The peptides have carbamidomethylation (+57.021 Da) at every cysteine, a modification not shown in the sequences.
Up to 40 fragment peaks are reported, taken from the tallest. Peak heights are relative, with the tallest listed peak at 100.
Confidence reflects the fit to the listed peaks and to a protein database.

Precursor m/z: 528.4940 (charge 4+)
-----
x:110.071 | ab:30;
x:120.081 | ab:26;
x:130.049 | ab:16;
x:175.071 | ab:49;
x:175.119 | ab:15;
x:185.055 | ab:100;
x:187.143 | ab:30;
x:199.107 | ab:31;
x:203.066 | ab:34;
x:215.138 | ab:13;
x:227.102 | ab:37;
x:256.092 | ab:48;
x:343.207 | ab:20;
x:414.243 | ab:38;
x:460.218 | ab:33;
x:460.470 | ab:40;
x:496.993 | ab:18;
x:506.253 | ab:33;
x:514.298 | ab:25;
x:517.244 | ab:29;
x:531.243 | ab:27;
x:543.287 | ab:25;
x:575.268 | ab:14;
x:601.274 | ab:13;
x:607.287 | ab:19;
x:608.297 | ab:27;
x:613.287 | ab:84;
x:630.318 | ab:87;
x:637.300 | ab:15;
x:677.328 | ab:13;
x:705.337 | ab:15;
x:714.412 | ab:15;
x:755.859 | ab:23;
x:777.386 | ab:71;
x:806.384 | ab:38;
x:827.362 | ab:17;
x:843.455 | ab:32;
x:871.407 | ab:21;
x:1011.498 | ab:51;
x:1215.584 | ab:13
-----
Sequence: DSAPETTGHGFPHFSEAPAR
Chance of being right: 0.99
Modifications: none
Formula: C92H131N27O31
Error: -1.7 ppm
Matched intensity: 75%
From protein: DNA-directed primase/polymerase protein (PRIMPOL, Q96LW4)
Precursor neutral mass: 2109.947 Da
Order not shown by the fragments: D1-S2, P4-E5, G8-H9, G10-F11, P12-H13, P18-A19
Assignments:
-----
x:110.071 | ab:30 | ion:Imm-H;
x:120.081 | ab:26 | ion:Imm-F;
x:130.049 | ab:16 | ion:n/a;
x:175.071 | ab:49 | ion:a2;
x:175.119 | ab:15 | ion:y1;
x:185.055 | ab:100 | ion:b2-H2O;
x:187.143 | ab:30 | ion:n/a;
x:199.107 | ab:31 | ion:internal PE-CO;
x:203.066 | ab:34 | ion:b2;
x:215.138 | ab:13 | ion:n/a;
x:227.102 | ab:37 | ion:internal PE;
x:256.092 | ab:48 | ion:b3-H2O;
x:343.207 | ab:20 | ion:y3;
x:414.243 | ab:38 | ion:y4;
x:460.218 | ab:33 | ion:y17 4+;
x:460.470 | ab:40 | ion:y17 4+ 13C;
x:496.993 | ab:18 | ion:n/a;
x:506.253 | ab:33 | ion:y9 2+;
x:514.298 | ab:25 | ion:n/a;
x:517.244 | ab:29 | ion:n/a;
x:531.243 | ab:27 | ion:n/a;
x:543.287 | ab:25 | ion:y5;
x:575.268 | ab:14 | ion:n/a;
x:601.274 | ab:13 | ion:n/a;
x:607.287 | ab:19 | ion:n/a;
x:608.297 | ab:27 | ion:y11 2+;
x:613.287 | ab:84 | ion:y17 3+;
x:630.318 | ab:87 | ion:y6;
x:637.300 | ab:15 | ion:n/a;
x:677.328 | ab:13 | ion:n/a;
x:705.337 | ab:15 | ion:y13 2+;
x:714.412 | ab:15 | ion:n/a;
x:755.859 | ab:23 | ion:y14 2+;
x:777.386 | ab:71 | ion:y7;
x:806.384 | ab:38 | ion:y15 2+;
x:827.362 | ab:17 | ion:n/a;
x:843.455 | ab:32 | ion:n/a;
x:871.407 | ab:21 | ion:n/a;
x:1011.498 | ab:51 | ion:y9;
x:1215.584 | ab:13 | ion:y11
-----

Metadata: The sample comes from Homo sapiens. The data were collected using HCD fragmentation.